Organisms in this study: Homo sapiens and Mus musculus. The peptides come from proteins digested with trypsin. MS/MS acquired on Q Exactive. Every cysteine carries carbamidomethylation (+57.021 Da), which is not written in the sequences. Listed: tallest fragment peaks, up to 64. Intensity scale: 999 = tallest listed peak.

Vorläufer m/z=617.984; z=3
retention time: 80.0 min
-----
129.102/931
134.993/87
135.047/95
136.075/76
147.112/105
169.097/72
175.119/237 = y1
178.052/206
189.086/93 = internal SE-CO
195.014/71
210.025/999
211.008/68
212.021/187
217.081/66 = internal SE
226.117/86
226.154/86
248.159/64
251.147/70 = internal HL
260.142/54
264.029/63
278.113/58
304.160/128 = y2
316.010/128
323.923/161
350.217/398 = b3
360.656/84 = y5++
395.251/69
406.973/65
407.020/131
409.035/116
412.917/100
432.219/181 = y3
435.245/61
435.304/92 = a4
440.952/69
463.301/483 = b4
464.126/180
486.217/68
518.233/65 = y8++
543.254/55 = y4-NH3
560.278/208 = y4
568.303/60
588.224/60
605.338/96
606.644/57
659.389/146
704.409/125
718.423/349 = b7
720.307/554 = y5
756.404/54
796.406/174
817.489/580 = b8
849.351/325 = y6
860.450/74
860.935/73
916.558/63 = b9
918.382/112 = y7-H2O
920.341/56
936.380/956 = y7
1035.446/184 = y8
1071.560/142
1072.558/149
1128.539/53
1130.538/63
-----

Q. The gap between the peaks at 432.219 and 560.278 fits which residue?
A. Measured gap 128.059 versus residue mass 128.059: a match to glutamine (Q).

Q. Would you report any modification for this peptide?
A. No.

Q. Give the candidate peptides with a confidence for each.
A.
1. IVHLPTGVVSECQQER: 0.99

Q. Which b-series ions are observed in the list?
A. b3, b4, b7, b8 and b9.

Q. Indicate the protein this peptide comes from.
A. Peptide chain release factor 1-like, mitochondrial (MTRF1L, Q9UGC7, Homo sapiens), residues 263 to 278.

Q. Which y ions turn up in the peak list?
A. y1, y2, y3, y4, y5, y6, y7 and y8.